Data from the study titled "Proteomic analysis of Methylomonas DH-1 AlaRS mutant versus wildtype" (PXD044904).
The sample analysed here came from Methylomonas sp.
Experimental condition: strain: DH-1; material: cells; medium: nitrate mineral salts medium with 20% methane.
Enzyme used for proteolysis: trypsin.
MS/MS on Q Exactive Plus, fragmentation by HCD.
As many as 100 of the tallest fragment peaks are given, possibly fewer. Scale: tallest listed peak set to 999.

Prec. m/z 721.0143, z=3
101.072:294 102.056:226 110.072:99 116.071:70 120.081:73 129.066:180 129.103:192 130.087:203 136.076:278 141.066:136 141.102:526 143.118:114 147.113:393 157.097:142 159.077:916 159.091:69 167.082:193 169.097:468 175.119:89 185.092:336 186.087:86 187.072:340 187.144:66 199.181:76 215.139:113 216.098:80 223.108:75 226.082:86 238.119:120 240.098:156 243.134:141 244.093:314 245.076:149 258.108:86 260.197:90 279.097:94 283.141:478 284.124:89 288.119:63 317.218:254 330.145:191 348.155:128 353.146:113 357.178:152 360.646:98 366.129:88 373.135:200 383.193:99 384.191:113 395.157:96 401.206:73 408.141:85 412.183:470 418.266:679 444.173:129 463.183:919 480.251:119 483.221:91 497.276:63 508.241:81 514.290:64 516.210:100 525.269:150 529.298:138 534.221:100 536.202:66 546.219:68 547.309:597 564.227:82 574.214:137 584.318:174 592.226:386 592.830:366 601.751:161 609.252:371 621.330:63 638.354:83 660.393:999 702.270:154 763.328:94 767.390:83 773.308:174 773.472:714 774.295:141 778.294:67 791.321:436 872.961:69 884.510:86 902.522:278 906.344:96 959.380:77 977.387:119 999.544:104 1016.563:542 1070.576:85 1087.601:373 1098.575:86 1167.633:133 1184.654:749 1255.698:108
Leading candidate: DAPSYDEQAPANELLETGIK, confident, 99%
Modifications: none
Formula: C93H145N23O36
Calculated monoisotopic mass: 2160.0223 Da
Precursor mass error: -0.5 ppm
Bonds covered: 16 of 19
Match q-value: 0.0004
Precursor neutral mass: 2160.021 Da
Stretches of unproven order: D1-A2, S4-Y5, D6-E7
Ions assigned: 101.072 is imm. Q, 102.056 is imm. E, 129.103 is y1-18, 130.087 is y1-17, 136.076 is imm. Y, 141.102 is internal AP-28, 147.113 is y1, 157.097 is internal PS-28, 159.077 is a2, 167.082 is internal PS-18, 169.097 is internal AP, 185.092 is internal PS, 186.087 is internal AN, 187.072 is b2, 215.139 is internal EL-28, 216.098 is internal NE-28, 226.082 is internal NE-18, 240.098 is internal EQ-18, 243.134 is internal EL, 244.093 is internal NE, 245.076 is internal DE, 258.108 is internal EQ, 260.197 is y2, 279.097 is internal YD, 283.141 is internal PAN, 284.124 is b3, 288.119 is internal ETG, 317.218 is y3, 330.145 is internal PSY-18, 348.155 is internal PSY, 353.146 is b4-18, 357.178 is internal NEL, 366.129 is internal SYD, 373.135 is internal DEQ, 401.206 is internal LETG, 408.141 is internal YDE, 412.183 is internal PANE, 418.266 is y4, 444.173 is internal DEQA, 463.183 is internal PSYD, 516.210 is b5-18, 525.269 is internal PANEL, 529.298 is y5-18, 534.221 is b5, 536.202 is internal YDEQ, 547.309 is y5, 584.318 is y11-17^2+, 592.226 is internal PSYDE, 592.830 is y11^2+, 638.354 is internal PANELL, 660.393 is y6, 773.472 is y7, 778.294 is b7, 884.510 is y8-18, 902.522 is y8, 906.344 is b8, 959.380 is b9-18, 977.387 is b9, 999.544 is y9-17, 1016.563 is y9, 1070.576 is y10-17, 1087.601 is y10, 1167.633 is y11-17, 1184.654 is y11, 1255.698 is y12